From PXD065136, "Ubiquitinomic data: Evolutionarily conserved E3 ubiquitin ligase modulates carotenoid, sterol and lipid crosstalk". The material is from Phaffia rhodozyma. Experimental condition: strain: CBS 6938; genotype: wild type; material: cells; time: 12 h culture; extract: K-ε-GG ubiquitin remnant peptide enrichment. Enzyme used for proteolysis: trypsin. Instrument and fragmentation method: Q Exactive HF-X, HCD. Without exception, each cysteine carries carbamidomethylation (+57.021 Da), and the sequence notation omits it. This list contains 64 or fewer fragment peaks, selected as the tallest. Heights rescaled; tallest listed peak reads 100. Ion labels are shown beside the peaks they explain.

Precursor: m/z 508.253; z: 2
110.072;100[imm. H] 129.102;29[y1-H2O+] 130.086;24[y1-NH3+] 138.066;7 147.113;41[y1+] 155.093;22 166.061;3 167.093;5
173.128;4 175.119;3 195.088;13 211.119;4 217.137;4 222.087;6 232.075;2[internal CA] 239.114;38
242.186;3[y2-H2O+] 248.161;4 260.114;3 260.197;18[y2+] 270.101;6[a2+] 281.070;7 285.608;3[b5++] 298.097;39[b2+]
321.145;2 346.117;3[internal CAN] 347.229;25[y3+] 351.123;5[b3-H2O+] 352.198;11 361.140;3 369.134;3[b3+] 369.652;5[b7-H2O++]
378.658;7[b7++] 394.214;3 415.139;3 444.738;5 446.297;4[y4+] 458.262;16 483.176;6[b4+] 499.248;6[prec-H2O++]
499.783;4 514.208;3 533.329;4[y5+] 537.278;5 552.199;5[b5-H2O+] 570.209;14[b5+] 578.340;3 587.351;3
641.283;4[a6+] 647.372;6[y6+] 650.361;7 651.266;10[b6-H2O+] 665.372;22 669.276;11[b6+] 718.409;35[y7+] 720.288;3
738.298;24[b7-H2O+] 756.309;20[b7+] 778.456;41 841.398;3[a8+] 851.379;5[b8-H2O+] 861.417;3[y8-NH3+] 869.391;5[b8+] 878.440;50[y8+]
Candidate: HCANSVSLK (confidence 99%)
Mods: only the fixed ones
Elemental formula: C41H70N14O14S
Calculated monoisotopic mass: 1014.4917 Da
Bond coverage: 8 of 8
Order taken from the database: none